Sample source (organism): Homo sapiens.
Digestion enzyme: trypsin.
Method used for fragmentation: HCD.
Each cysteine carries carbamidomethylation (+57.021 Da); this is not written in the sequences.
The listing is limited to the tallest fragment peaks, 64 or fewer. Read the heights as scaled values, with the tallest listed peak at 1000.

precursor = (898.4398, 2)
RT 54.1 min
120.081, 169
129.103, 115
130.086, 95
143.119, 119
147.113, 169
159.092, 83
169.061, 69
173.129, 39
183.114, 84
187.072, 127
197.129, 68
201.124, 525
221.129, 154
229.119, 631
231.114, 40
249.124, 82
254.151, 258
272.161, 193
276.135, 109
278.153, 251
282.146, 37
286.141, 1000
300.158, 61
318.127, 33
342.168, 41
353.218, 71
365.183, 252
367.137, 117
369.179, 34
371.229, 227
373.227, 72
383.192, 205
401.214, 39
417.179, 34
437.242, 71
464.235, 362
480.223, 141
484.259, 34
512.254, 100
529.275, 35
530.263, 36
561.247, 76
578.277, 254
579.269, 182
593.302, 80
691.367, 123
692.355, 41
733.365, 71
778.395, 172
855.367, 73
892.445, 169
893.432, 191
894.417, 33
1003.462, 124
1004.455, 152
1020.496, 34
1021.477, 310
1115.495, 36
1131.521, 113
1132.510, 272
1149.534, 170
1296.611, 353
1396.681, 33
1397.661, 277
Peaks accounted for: imm. F (120.081); y1-H2O (129.103); y1-NH3 (130.086); y1 (147.113); imm. W (159.092); internal EG-H2O (169.061); internal EG (187.072); a2 (201.124); internal TF-CO (221.129); b2 (229.119); internal TF-H2O (231.114); internal TF (249.124); internal GLT-H2O (254.151); internal GLT (272.161); internal FQ (276.135); y2 (278.153); internal EGL-H2O (282.146); b3 (286.141); internal EGL (300.158); internal WM (318.127); y3 (464.235); y4-NH3 (561.247); y4 (578.277); y5 (691.367); y6 (778.395); y7 (893.432); y8-H2O (1003.462); y8-NH3 (1004.455); y8 (1021.477); y9-H2O (1131.521); y9-NH3 (1132.510); y9 (1149.534); y10 (1296.611); y11 (1397.661)
Likeliest peptide: VEGLTFQQN(+0.98)SLNWMK
Confidence: 80%
Other candidates: VEGLTFQQ(+0.98)NSLNWMK (15%)
The doubt is over which residue is modified.
Protein match: Angiotensinogen (AGT, P01019); Precursor neutral mass: 1794.865 Da